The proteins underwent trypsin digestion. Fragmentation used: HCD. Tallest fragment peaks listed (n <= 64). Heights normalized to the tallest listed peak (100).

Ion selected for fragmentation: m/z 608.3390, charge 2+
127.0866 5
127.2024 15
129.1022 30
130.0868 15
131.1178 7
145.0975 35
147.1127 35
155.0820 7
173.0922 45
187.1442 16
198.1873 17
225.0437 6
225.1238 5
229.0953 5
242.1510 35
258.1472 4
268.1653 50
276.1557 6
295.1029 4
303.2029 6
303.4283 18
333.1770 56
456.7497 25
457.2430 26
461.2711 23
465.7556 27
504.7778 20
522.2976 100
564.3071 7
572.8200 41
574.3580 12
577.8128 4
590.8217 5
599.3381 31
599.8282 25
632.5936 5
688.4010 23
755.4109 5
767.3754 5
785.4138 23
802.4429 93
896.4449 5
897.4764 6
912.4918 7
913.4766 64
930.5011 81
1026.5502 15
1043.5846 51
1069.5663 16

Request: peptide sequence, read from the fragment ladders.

Precursor m/z 608.3390, charge 2+, neutral mass 1214.663 Da.

y-ion ladder, read starting at the C-terminus, from H2O plus a proton (19.018):
y1 147.1127: +128.0949 = K
y2 276.1557: +129.0430 = E
y3 333.1770: +57.0213 = G
y4 461.2711: +128.0941 = K
y5 574.3580: +113.0869 = L/I
y6 688.4010: +114.0430 = N
y7 802.4429: +114.0419 = N
y8 930.5011: +128.0582 = Q
y9 1043.5846: +113.0835 = L/I
The whole peptide (MH+) lies 172.09 above the last y ion, matching a mass that would fit A + T

Series: b; read from: N-terminus; start: a proton (1.007):
b2 173.0922: +172.0849 = a mass that would fit A + T
b? 755.4109: +582.3187 = residues left unassigned
b? 1069.5663: +314.1554 = a mass that would fit K + W, or Q + W
Last b ion to whole peptide (MH+, less water): 128.09 = K

Reading, N- to C-terminus: [gap 172.0849]LQNNLKGEK (unresolved stretches are given as masses). L is written for L/I.

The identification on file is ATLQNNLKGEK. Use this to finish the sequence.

172.0849: AT, 172.085 by calculation
Total: 1214.662 Da calculated, 1214.663 Da from the precursor.

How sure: 99%
Peak labels: 129.1022 [y1-H2O]; 130.0868 [y1-NH3]; 145.0975 [a2]; 147.1127 [y1]; 155.0820 [b2-H2O]; 173.0922 [b2]; 229.0953 [int. NN]; 242.1510 [int. LQ]; 258.1472 [y2-H2O]; 268.1653 [b3-H2O]; 276.1557 [y2]; 333.1770 [y3]; 456.7497 [y8-H2O²⁺]; 457.2430 [y8-NH3²⁺]; 461.2711 [y4]; 465.7556 [y8²⁺]; 522.2976 [y9²⁺]; 564.3071 [y10-NH3²⁺]; 572.8200 [y10²⁺]; 574.3580 [y5]; 599.3381 [p-H2O²⁺]; 599.8282 [p-NH3²⁺]; 688.4010 [y6]; 755.4109 [b7]; 785.4138 [y7-NH3]; 802.4429 [y7]; 912.4918 [y8-H2O]; 913.4766 [y8-NH3]; 930.5011 [y8]; 1026.5502 [y9-NH3]; 1043.5846 [y9]; 1069.5663 [b10]